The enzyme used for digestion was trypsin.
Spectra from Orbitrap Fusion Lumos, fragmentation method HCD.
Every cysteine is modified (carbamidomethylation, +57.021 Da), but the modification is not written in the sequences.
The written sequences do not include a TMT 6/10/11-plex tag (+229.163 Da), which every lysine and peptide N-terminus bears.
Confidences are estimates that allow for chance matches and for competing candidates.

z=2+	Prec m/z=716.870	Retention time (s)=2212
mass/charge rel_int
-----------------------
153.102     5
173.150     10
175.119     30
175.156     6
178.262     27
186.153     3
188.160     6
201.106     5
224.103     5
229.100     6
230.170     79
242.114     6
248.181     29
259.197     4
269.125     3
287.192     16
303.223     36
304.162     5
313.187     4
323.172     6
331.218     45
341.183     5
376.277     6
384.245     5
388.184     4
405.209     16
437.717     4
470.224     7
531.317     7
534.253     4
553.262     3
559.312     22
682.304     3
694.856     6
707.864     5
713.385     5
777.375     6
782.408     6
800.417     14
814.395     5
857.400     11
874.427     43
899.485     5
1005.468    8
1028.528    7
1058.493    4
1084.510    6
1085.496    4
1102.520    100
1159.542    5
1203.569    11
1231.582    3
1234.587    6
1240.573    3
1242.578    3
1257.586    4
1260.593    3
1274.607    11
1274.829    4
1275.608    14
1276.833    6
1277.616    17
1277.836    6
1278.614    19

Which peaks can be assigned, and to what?
y1+ 175.12; internal PM-CO 201.11; internal PGS-H2O 224.10; internal PM 229.10; intact tag 230.17; internal PGS 242.11; a1+ 303.22; y2+ 304.16; b1+ 331.22; internal PGSV 341.18; y3-NH3+ 388.18; y3+ 405.21; y8++ 437.72; internal PGSVE 470.22; a3+ 531.32; y4+ 534.25; b3+ 559.31; prec-H2O++ 707.86; b5+ 713.39; y7+ 777.38; b6-H2O+ 782.41; b6+ 800.42; y8-NH3+ 857.40; y8+ 874.43; b7+ 899.49; y9+ 1005.47; b8+ 1028.53; y10-H2O+ 1084.51; y10-NH3+ 1085.50; y10+ 1102.52

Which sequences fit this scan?
TPMPGSVETER
How sure: almost certain, 99%

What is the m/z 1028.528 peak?
m/z 1028.528 is labelled b8+, which refers to the first 8 residues (TPMPGSVE), charge 1+.

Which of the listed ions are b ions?
b1, b3, b5, b6, b7 and b8.

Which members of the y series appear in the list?
y1, y2, y3, y4, y7, y8, y9 and y10.

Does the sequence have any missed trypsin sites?
None present.